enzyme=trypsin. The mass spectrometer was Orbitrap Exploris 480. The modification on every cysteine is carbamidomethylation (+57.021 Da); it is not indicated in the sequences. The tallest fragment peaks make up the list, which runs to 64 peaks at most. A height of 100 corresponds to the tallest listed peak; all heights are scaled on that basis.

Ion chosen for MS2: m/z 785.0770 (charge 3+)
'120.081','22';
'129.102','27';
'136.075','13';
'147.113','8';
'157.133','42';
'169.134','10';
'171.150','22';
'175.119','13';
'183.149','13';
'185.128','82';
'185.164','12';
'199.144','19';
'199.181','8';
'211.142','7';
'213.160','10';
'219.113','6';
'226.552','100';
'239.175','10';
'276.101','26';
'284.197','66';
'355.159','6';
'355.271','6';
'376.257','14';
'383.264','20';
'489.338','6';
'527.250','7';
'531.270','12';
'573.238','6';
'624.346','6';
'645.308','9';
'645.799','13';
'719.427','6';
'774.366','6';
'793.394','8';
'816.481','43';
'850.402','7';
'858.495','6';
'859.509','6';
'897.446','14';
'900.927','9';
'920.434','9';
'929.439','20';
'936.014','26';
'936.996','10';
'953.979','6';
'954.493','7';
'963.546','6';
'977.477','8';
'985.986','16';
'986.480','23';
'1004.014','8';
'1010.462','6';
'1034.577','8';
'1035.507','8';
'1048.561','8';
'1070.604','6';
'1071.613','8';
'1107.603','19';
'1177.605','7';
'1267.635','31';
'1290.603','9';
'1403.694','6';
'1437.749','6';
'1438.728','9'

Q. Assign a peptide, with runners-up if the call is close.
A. ALVVIGTDM[+15.9949]GLCGSFPTEITKK (prob. 99%)

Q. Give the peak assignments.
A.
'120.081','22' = immonium F;
'129.102','27' = y1-H2O;
'136.075','13' = n/a;
'147.113','8' = y1;
'157.133','42' = a2;
'169.134','10' = n/a;
'171.150','22' = int. VV-CO;
'175.119','13' = n/a;
'183.149','13' = n/a;
'185.128','82' = b2;
'185.164','12' = int. LV-CO;
'199.144','19' = int. VV;
'199.181','8' = n/a;
'211.142','7' = n/a;
'213.160','10' = int. LV;
'219.113','6' = n/a;
'226.552','100' = n/a;
'239.175','10' = n/a;
'276.101','26' = n/a;
'284.197','66' = b3;
'355.159','6' = n/a;
'355.271','6' = a4;
'376.257','14' = y3;
'383.264','20' = b4;
'489.338','6' = y4;
'527.250','7' = n/a;
'531.270','12' = n/a;
'573.238','6' = n/a;
'624.346','6' = n/a;
'645.308','9' = n/a;
'645.799','13' = n/a;
'719.427','6' = y6;
'774.366','6' = n/a;
'793.394','8' = n/a;
'816.481','43' = y7;
'850.402','7' = y15^2+;
'858.495','6' = n/a;
'859.509','6' = n/a;
'897.446','14' = n/a;
'900.927','9' = y16^2+;
'920.434','9' = y17-H2O^2+;
'929.439','20' = y17^2+;
'936.014','26' = n/a;
'936.996','10' = n/a;
'953.979','6' = y18-CH4SO^2+;
'954.493','7' = n/a;
'963.546','6' = y8;
'977.477','8' = y18-NH3^2+;
'985.986','16' = y18^2+;
'986.480','23' = y18^2+ isotope;
'1004.014','8' = n/a;
'1010.462','6' = n/a;
'1034.577','8' = n/a;
'1035.507','8' = y19^2+;
'1048.561','8' = n/a;
'1070.604','6' = n/a;
'1071.613','8' = n/a;
'1107.603','19' = y10;
'1177.605','7' = n/a;
'1267.635','31' = y11;
'1290.603','9' = n/a;
'1403.694','6' = n/a;
'1437.749','6' = y13;
'1438.728','9' = n/a

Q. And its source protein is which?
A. ATP synthase gamma chain (atpG, H9UB86), residues 74 to 95.

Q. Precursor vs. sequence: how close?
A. A theoretical m/z of 785.0762 puts the error at +1.0 ppm.

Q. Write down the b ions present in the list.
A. b2, b3 and b4.

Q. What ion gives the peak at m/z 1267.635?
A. At m/z 1267.635 the ion is y11, which denotes the last 11 residues (CGSFPTEITKK), charge 1+.